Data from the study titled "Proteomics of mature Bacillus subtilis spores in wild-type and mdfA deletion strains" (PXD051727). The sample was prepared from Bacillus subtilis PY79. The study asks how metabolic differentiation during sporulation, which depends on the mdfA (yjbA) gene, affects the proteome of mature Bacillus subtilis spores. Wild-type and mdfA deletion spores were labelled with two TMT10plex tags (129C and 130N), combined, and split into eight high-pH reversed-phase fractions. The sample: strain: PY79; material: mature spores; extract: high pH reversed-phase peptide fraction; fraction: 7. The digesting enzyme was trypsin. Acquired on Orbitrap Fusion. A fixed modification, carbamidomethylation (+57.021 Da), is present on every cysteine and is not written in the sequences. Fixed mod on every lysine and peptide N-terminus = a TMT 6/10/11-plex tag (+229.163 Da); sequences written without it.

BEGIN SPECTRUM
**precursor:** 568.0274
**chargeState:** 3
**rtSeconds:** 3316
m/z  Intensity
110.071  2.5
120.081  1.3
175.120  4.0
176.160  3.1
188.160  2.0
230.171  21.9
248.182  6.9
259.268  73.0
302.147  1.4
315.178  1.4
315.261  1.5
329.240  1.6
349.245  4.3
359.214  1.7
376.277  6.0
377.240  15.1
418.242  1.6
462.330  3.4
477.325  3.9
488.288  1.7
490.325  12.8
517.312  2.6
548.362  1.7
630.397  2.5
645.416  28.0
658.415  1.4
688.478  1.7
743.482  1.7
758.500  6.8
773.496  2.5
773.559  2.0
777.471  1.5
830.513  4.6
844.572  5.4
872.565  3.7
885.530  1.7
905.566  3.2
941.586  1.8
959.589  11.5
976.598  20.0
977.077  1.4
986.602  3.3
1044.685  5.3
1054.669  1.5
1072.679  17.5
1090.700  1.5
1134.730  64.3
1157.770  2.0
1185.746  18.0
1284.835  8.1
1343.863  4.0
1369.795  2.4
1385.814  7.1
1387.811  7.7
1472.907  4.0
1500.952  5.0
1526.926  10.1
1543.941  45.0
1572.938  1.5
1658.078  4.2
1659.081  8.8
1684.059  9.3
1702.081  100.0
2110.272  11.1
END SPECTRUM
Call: EKGVSLIVVGSR, 99%
PTMs: only the fixed ones
Mass error: +2.9 ppm
Explained intensity: 18%
Cleavages seen: 9 of 11
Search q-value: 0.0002
Source protein: Universal stress protein YxiE (yxiE, P42297)
Residues: 108-119
Taxon: Bacillus subtilis
Neutral mass: 1701.060 Da
Ions assigned: 175.120: y1, 230.171: cleaved tag, 302.147: y3-NH3, 359.214: b1, 418.242: y4, 517.312: y5, 630.397: y6, 688.478: a2, 743.482: y7, 773.496: b3, 830.513: y8, 844.572: a4, 872.565: b4, 941.586: b5-H2O, 959.589: b5, 986.602: y10, 1044.685: a6, 1054.669: b6-H2O, 1072.679: b6, 1284.835: b8, 1343.863: y11